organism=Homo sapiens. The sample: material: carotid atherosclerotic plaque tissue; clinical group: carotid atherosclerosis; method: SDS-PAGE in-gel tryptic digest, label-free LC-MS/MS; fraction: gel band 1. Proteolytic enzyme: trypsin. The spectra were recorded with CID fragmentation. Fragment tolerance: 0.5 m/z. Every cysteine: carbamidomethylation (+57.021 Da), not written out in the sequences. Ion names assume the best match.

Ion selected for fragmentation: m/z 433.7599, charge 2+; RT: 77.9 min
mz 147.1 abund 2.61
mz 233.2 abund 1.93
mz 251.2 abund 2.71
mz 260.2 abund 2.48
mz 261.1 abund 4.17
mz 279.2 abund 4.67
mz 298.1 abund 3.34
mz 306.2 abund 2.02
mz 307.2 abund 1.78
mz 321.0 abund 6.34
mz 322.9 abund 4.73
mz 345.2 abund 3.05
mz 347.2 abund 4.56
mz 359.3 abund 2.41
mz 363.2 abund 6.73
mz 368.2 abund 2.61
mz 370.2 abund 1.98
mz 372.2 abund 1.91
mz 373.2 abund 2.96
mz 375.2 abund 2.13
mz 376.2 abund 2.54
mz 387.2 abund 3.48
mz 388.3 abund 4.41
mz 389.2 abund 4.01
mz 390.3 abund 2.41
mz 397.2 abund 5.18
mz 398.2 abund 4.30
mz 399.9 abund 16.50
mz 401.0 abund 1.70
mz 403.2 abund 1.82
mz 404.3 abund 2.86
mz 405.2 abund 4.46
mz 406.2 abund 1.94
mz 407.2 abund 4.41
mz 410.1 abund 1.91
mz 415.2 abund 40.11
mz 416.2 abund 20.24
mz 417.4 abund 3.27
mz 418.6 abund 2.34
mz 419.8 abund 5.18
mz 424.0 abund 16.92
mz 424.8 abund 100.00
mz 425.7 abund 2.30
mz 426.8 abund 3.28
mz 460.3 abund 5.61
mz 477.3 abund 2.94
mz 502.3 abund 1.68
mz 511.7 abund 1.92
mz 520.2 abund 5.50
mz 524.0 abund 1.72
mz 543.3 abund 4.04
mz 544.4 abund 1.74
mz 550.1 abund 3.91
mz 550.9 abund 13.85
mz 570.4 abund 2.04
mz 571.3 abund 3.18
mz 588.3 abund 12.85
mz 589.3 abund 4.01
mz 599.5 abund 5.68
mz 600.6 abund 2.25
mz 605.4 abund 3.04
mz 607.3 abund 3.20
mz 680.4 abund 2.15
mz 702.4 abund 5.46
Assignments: 147.1: y1, 260.2: y2, 347.2: y3, 460.3: y4, 588.3: y5, 279.2: b2, 407.2: b3, 520.2: b4, 607.3: b5, 570.4: y5-H2O, 571.3: y5-NH3, 261.1: b2-H2O, 502.3: b4-H2O, 702.4: b6-H2O, 251.2: a2, 424.8: prec-H2O++
Candidate: [+27.9949]-LHQLSLK
P(correct): 0.85
Could also be: none of these, 0.15
Modified residues: formylation on the N-terminus
Chemical formula: C39H67N11O11
Calculated mass: 865.5022 Da
Matched intensity: 41%
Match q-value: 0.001
Measured neutral mass: 865.505 Da